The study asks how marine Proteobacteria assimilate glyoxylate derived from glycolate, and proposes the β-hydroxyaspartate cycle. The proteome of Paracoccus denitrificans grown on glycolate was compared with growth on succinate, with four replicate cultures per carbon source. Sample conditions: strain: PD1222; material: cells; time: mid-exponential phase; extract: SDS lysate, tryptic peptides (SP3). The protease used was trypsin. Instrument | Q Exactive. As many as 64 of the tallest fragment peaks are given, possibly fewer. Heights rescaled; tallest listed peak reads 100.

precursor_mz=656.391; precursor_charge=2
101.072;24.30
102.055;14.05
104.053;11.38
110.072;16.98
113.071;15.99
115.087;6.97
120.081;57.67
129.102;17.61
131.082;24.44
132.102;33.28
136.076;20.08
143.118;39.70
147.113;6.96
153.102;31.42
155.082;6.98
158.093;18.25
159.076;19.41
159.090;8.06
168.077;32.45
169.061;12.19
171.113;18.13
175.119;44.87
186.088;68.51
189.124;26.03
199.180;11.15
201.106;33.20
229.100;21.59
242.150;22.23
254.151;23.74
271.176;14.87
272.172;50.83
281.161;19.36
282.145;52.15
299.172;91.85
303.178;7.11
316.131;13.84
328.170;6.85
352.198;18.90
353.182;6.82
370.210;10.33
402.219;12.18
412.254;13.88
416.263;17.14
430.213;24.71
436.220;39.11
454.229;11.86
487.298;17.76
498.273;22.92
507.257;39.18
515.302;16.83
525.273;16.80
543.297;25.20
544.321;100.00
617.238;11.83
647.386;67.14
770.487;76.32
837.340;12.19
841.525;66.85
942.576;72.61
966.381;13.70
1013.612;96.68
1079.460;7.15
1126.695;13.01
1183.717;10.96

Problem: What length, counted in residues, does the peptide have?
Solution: It has 13 residues.

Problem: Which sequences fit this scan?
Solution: QGIATALIGALQR (prob. 0.99)

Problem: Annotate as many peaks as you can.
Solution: 101.072 [a1], 143.118 [internal GI-CO], 158.093 [a2], 168.077 [b2-H2O], 169.061 [b2-NH3], 171.113 [internal GI], 175.119 [y1], 186.088 [b2], 242.150 [internal LQ], 271.176 [a3], 281.161 [b3-H2O], 282.145 [b3-NH3], 299.172 [b3], 303.178 [y2], 352.198 [b4-H2O], 353.182 [b4-NH3], 370.210 [b4], 416.263 [y3], 454.229 [b5-NH3], 487.298 [y4], 544.321 [y5], 647.386 [prec-H2O²⁺], 770.487 [y7], 841.525 [y8], 942.576 [y9], 1013.612 [y10], 1126.695 [y11], 1183.717 [y12]

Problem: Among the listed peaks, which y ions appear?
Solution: y1, y2, y3, y4, y5, y7, y8, y9, y10, y11 and y12.

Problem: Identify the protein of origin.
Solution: Gentamicin 3'-N-acetyltransferase (Pden_3159, A1B6U6), residues 96 to 108.

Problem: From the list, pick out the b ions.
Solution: b2, b3 and b4.

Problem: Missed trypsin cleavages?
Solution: None.